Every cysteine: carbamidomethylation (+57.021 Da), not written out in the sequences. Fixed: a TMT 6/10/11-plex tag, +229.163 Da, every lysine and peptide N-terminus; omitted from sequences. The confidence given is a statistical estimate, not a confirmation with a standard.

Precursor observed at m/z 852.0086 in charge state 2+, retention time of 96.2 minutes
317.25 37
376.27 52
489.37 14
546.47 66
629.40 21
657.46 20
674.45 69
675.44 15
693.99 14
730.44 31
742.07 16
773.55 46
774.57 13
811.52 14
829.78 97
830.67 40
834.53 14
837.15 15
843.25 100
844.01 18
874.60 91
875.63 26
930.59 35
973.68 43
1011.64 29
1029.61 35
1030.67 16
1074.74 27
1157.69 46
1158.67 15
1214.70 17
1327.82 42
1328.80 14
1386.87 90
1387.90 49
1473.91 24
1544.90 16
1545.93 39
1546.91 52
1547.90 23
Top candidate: SPTNTVTVQGLK
Est. probability: 99%
Modifications: only the fixed ones | Chemical formula: C69[13C]8H133N17[15N]2O23 | Calculated mass: 1702.0031 Da | Precursor error: -0.3 ppm | Intensity explained: 75% | Backbone bonds with an ion: 9 of 11 | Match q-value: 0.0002 | Organism: Homo sapiens | Residues the ladder does not order: P2-N4
Assigned peaks: 376.27 y1; 489.37 y2; 546.47 y3; 674.45 y4; 773.55 y5; 874.60 y6; 973.68 y7; 1074.74 y8; 1386.87 y11; 693.99 y11++; 317.25 b1; 629.40 b4; 730.44 b5; 930.59 b7; 1029.61 b8; 1157.69 b9; 1214.70 b10; 1327.82 b11; 657.46 y4-NH3; 811.52 b6-H2O; 1011.64 b8-H2O; 843.25 precursor-H2O++; 675.44 y4 13C; 774.57 y5 13C; 875.63 y6 13C; 1030.67 b8 13C; 1158.67 b9 13C; 1328.80 b11 13C; 1387.90 y11 13C

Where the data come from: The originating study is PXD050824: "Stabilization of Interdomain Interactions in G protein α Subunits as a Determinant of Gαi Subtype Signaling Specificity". Source species: Homo sapiens. enzyme=trypsin. Instrument: Orbitrap Fusion; fragmentation: CID. Expect fragment mass errors of up to 0.5 m/z.